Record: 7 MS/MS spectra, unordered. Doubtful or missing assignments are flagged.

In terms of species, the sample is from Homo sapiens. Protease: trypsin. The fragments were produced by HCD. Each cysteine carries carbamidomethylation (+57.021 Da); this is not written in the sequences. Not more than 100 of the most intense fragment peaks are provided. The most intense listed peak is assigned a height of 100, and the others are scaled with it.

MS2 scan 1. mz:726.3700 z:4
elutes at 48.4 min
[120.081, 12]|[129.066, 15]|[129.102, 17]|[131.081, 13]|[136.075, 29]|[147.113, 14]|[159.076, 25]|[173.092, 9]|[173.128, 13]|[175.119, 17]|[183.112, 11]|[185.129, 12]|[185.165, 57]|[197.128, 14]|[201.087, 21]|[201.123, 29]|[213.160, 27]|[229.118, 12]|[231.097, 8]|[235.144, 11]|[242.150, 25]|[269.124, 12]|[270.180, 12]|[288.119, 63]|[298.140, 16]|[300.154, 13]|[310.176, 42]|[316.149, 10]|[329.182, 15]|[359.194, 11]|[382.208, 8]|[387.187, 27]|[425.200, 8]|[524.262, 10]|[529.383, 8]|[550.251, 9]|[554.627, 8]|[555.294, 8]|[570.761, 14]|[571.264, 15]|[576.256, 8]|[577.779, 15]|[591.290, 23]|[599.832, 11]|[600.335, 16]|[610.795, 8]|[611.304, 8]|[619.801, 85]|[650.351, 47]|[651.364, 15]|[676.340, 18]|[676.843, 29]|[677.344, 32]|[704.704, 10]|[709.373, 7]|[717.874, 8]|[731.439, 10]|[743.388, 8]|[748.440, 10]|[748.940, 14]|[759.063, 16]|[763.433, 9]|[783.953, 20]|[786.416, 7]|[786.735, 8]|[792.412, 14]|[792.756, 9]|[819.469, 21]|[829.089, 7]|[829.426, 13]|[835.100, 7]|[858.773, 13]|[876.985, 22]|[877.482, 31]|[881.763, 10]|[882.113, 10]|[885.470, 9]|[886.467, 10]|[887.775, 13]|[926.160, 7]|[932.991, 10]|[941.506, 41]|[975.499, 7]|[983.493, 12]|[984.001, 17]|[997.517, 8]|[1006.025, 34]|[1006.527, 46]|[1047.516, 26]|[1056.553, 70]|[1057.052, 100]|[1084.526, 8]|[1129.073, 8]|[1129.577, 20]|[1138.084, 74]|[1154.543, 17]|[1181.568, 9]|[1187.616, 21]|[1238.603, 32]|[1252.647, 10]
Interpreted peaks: 1057.052 y18++ isotope; 1138.084 y19++; 1056.553 y18++; 288.119 int. SAE; 650.351 y5; 1006.527 y17++ isotope; 310.176 y2; 941.506 y16++; 1006.025 y17++; 877.482 y15++ isotope; 136.075 immonium Y; 387.187 int. SAEV; 242.150 b3; 876.985 y15++; 1187.616 y20++; 819.469 y14++; 1129.577 y19-NH3++; 783.953 y13++; 129.102 y1-H2O; 759.063 y19+++; 329.182 b4; 129.066 b2; 147.113 y1; 748.940 y12++ isotope; 858.773 y22+++; 300.154 int. AEV; 932.991 y16-NH3++; 704.704 y18+++; 748.440 y12++; 763.433 y6; 382.208 b5-H2O; 425.200 y3; 1129.073 y19-H2O++; 997.517 y17-NH3++; 835.100 y21+++
Shortlist:
- GAISAEVYTEEDAASYVRKVIPKDYK (90%)
Modified residues: none; Elemental formula: C130H204N32O43; Theoretical neutral mass: 2901.4760 Da; From protein: cAMP-dependent protein kinase type I-alpha regulatory subunit (PRKAR1A, P10644); Position in protein: 98-123; Organism: Homo sapiens; Residues the ladder does not order: G1-A2, S15-V20, P22-K23

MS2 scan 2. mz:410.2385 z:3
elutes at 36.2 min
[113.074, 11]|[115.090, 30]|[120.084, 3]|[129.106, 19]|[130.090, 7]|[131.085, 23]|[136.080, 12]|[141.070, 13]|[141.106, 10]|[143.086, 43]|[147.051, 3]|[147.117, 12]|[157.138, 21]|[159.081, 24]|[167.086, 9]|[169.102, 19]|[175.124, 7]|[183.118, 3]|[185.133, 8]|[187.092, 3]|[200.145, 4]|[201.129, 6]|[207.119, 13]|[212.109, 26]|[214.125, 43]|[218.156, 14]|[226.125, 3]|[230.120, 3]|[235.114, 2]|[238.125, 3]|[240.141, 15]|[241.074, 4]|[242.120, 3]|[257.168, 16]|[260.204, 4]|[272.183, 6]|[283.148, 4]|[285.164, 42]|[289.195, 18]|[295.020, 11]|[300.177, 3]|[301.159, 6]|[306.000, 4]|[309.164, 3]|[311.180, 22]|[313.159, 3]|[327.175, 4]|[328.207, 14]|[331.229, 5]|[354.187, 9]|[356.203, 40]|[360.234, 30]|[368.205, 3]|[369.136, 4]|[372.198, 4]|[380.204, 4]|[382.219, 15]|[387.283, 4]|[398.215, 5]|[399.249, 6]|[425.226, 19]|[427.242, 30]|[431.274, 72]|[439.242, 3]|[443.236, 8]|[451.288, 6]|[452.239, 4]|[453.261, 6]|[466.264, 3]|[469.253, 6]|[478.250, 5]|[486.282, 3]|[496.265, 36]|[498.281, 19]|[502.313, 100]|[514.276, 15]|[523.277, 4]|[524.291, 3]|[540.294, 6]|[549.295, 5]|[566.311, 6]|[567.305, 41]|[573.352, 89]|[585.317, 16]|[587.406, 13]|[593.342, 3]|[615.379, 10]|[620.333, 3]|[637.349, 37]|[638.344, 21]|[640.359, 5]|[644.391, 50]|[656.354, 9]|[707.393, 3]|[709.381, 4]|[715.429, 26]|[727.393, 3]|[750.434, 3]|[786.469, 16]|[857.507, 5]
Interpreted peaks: 478.250 y10-NH3++
Shortlist:
- KKERAAAAAAAK(+43.01) (60%)

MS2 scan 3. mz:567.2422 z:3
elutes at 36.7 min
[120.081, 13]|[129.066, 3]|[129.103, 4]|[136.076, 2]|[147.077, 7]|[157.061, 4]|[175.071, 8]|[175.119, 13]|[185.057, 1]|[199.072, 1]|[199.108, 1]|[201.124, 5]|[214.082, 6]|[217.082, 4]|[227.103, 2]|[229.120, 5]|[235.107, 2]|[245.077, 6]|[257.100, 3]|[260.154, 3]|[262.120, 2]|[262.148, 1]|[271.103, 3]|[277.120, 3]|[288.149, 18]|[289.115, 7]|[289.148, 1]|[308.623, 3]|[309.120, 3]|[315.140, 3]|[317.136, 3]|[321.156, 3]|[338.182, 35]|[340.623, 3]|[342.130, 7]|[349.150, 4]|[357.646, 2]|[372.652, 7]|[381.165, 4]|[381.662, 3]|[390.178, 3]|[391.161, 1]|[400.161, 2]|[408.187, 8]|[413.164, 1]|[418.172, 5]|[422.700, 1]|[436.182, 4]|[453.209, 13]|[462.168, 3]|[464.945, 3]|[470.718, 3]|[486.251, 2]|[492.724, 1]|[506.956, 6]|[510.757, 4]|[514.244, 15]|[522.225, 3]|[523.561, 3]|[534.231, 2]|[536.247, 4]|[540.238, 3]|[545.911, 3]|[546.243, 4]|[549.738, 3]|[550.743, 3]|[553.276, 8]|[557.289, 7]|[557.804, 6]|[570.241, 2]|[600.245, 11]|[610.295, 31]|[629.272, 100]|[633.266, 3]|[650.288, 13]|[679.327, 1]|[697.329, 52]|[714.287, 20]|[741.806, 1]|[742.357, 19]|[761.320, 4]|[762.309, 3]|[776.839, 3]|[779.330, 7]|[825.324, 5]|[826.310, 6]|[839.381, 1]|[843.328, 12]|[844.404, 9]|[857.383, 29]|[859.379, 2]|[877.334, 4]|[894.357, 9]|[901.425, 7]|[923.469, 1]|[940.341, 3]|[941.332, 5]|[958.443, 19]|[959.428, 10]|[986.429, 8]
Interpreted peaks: 629.272 b5; 338.182 y2; 857.383 b7; 714.287 y5; 742.357 b6; 288.149 b2; 514.244 b4; 453.209 y3; 175.119 y1; 650.288 y5-CH4SO; 843.328 y6; 600.245 y4; 894.357 y7-CH4SO; 986.429 b8; 342.130 int. PED; 779.330 y6-CH4SO; 245.077 int. ED; 826.310 y6-NH3; 229.120 int. DL; 825.324 y6-H2O; 201.124 int. DL-CO; 941.332 y7-NH3; 217.082 int. ED-CO; 536.247 y4-CH4SO; 546.243 p-CH4SO+++ isotope; 436.182 y3-NH3; 321.156 y2-NH3; 545.911 p-CH4SO+++; 260.154 a2; 550.743 b9++; 315.140 b5++; 940.341 y7-H2O; 357.646 y5++; 486.251 a4; 227.103 int. PE; 570.241 int. PEDLD; 136.076 immonium Y; 199.108 int. PE-CO; 413.164 y6-H2O++; 839.381 b7-H2O
Shortlist:
- RMPEDLDENM(+15.99)DYR (99%)
Modified residues: oxidation on M10; Elemental formula: C68H106N20O27S2; Theoretical neutral mass: 1698.6978 Da; From protein: PR domain zinc finger protein 5 (PRDM5, Q9NQX1); Position in protein: 43-55; Organism: Homo sapiens; Residues the ladder does not order: R1-M2, P3-E4

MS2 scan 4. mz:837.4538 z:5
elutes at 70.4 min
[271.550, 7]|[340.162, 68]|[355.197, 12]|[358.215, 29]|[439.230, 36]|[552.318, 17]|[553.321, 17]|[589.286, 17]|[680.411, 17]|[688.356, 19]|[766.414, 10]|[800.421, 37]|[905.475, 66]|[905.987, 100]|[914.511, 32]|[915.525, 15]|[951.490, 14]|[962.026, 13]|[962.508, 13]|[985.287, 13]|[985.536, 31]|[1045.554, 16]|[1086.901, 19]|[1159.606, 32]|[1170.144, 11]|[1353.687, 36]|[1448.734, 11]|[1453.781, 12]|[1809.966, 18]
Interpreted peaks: 340.162 int. PNQ; 905.475 y16++; 800.421 y14++; 439.230 int. PNQV; 1353.687 y12; 1159.606 y10; 914.511 y8; 358.215 int. PFL; 688.356 y6; 1809.966 y16; 552.318 int. PNQVL; 680.411 int. PNQVLK; 589.286 y5; 1045.554 y9; 962.026 y17++; 355.197 y3-H2O
Shortlist:
- VFPNQVLKPFLEDSKYQNLLPLFVGHNMLLVSEEPK (90%)
Modified residues: none; Elemental formula: C196H304N46O53S; Theoretical neutral mass: 4182.2228 Da; From protein: Large ribosomal subunit protein uL10m (MRPL10, Q7Z7H8); Position in protein: 125-160; Organism: Homo sapiens; Residues the ladder does not order: V1-L19, P21-L22, F23-V24, G25-H26, S32-K36

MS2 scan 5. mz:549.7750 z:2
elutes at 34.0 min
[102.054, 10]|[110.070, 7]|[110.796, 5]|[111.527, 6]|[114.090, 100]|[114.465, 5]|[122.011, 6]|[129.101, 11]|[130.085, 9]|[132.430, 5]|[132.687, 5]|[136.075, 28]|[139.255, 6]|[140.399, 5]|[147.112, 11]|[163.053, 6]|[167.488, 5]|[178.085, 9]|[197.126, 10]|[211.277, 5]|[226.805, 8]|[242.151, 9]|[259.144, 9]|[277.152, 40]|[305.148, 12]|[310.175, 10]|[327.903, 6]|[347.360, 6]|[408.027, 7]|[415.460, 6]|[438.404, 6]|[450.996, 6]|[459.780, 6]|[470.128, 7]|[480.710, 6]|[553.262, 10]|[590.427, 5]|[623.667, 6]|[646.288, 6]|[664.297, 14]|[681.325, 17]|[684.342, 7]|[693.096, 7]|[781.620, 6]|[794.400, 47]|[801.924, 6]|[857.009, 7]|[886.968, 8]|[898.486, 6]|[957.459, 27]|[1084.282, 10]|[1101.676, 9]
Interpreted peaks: 114.090 a1; 794.400 y6; 277.152 a2; 136.075 immonium Y; 957.459 y7; 664.297 y5-NH3; 305.148 b2; 147.112 y1; 129.101 y1-H2O; 310.175 y2; 553.262 y4; 102.054 immonium E; 130.085 y1-NH3; 242.151 int. LQ
Shortlist:
- (+42.01)-VYLQNEYK (99%)
Modified residues: acetylation on the N-terminus; Elemental formula: C51H75N11O16; Theoretical neutral mass: 1097.5393 Da; From protein: Leucine-rich PPR motif-containing protein, mitochondrial (LRPPRC, P42704); Position in protein: 171-178; Organism: Homo sapiens; Residues the ladder does not order: L3-Q4, N5-E6

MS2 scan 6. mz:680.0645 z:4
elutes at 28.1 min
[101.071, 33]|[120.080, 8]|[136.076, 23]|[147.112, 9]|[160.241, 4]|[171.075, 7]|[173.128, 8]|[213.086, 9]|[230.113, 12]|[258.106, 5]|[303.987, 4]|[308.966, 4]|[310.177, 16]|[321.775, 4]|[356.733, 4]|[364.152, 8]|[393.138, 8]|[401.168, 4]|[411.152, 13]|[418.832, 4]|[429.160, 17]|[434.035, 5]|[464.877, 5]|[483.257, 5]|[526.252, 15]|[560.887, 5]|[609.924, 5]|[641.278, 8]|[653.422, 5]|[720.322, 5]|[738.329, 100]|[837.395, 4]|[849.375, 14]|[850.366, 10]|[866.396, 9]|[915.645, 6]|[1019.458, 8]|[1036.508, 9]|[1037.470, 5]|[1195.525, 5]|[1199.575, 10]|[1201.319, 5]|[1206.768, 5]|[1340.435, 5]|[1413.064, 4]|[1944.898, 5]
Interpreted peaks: 738.329 y6; 101.071 a1; 136.076 immonium Y; 429.160 b4-NH3; 310.177 y2; 526.252 y4; 849.375 y7-NH3; 230.113 a2; 1199.575 y10; 213.086 int. PD; 147.112 y1; 1036.508 y9; 866.396 y7; 1019.458 y9-NH3; 120.080 immonium F; 641.278 y5; 258.106 b2; 720.322 y6-H2O; 1195.525 b22-H2O++
Shortlist:
- QESTVGGGTTRHCFYGLQPDSEYK (90%)
Modified residues: only the fixed ones; Elemental formula: C116H173N33O41S; Theoretical neutral mass: 2716.2187 Da; From protein: Collagen alpha-1(XIV) chain (COL14A1, Q05707); Position in protein: 961-984; Organism: Homo sapiens; Residues the ladder does not order: Q1-E2, S3-F14, G16-L17, S21-E22

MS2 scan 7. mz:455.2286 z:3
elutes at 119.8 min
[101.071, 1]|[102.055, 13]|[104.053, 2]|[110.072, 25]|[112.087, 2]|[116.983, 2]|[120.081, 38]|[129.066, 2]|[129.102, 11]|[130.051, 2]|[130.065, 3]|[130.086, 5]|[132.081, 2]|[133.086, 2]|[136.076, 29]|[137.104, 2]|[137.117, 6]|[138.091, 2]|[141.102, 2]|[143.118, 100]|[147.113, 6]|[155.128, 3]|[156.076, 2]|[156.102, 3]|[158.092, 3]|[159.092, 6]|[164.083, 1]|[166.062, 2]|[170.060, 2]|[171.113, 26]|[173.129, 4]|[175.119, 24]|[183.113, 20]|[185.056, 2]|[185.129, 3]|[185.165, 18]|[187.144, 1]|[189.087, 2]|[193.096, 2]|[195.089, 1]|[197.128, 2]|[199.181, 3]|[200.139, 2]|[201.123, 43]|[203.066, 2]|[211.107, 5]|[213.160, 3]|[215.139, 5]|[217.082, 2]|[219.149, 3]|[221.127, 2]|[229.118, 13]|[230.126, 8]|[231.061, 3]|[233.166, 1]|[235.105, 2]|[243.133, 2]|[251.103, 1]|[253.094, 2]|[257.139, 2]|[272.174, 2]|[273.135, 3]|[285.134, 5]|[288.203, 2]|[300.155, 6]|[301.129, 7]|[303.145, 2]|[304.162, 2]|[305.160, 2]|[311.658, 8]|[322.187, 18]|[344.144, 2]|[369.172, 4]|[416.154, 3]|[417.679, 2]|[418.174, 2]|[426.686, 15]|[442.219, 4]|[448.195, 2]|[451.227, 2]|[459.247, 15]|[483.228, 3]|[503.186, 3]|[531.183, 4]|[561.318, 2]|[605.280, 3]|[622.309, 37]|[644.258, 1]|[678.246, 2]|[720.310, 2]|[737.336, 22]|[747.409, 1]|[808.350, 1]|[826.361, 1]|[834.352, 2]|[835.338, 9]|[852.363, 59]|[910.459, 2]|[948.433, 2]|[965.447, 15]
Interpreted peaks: 143.118 a2; 852.363 y6; 201.123 int. EV-CO; 120.081 immonium F; 622.309 y4; 136.076 immonium Y; 171.113 b2; 110.072 immonium H; 175.119 y1; 737.336 y5; 185.165 int. VI-CO; 322.187 y2; 459.247 y3; 426.686 y6++; 965.447 y7; 102.055 immonium E; 229.118 int. EV; 835.338 y6-NH3; 311.658 y4++; 230.126 y3++; 301.129 int. YH; 300.155 b3; 285.134 int. HF; 215.139 int. LE-CO; 211.107 int. EV-H2O; 369.172 y5++; 531.183 int. N(+0.98)DYH; 442.219 y3-NH3; 483.228 y7++; 273.135 int. YH-CO; 158.092 y1-NH3; 213.160 int. VI; 605.280 y4-NH3; 416.154 int. DYH; 231.061 int. N(+0.98)D; 834.352 y6-H2O; 344.144 int. IN(+0.98)D; 418.174 y6-NH3++; 720.310 y5-NH3; 417.679 y6-H2O++; 257.139 int. HF-CO; 243.133 int. LE; 305.160 y2-NH3; 448.195 int. YHF; 112.087 immonium R-NH3; 303.145 y4-NH3++; 203.066 int. N(+0.98)D-CO
Shortlist:
- GLEVIN(+0.98)DYHFR (99%)
Modified residues: deamidation on N6; Elemental formula: C62H90N16O19; Theoretical neutral mass: 1362.6568 Da; Residues the ladder does not order: G1-L2